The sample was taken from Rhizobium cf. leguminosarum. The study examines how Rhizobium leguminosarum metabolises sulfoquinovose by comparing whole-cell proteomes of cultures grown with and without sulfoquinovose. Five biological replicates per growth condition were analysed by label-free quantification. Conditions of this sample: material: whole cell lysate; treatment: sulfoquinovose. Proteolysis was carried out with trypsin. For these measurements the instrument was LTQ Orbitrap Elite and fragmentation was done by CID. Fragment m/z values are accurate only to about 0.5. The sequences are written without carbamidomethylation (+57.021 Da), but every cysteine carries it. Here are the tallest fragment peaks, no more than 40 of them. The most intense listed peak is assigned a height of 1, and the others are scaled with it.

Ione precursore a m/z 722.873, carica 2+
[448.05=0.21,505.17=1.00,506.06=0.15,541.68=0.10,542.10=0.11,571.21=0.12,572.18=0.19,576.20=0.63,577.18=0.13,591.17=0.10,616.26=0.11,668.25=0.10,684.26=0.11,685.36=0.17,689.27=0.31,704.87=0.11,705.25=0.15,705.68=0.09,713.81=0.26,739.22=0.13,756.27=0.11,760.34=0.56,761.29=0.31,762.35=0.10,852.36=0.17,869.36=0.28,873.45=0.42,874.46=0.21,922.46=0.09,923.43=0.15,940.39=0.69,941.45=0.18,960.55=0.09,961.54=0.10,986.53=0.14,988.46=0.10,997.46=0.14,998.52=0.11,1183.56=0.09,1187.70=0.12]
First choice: GNASEIIALAGGESR
Probability correct: 0.99
Molecular formula: C59H101N19O23
Calculated mass: 1443.7318 Da
Bonds covered: 8 of 14
Precursor neutral mass: 1443.731 Da
Residues whose order the peaks leave open: G1-E5, G12-E13, S14-R15
Peak annotations:
[448.05=0.21 (y4),505.17=1.00 (y5),506.06=0.15 (y5 isotope),541.68=0.10 (none),542.10=0.11 (none),571.21=0.12 (none),572.18=0.19 (b6),576.20=0.63 (y6),577.18=0.13 (y6 isotope),591.17=0.10 (none),616.26=0.11 (none),668.25=0.10 (b7-NH3),684.26=0.11 (none),685.36=0.17 (b7),689.27=0.31 (y7),704.87=0.11 (none),705.25=0.15 (none),705.68=0.09 (none),713.81=0.26 (prec-H2O++),739.22=0.13 (b8-NH3),756.27=0.11 (b8),760.34=0.56 (y8),761.29=0.31 (y8 isotope),762.35=0.10 (none),852.36=0.17 (b9-NH3),869.36=0.28 (b9),873.45=0.42 (y9),874.46=0.21 (y9 isotope),922.46=0.09 (b10-H2O),923.43=0.15 (b10-NH3),940.39=0.69 (b10),941.45=0.18 (b10 isotope),960.55=0.09 (none),961.54=0.10 (none),986.53=0.14 (y10),988.46=0.10 (none),997.46=0.14 (b11),998.52=0.11 (b11 isotope),1183.56=0.09 (b13),1187.70=0.12 (none)]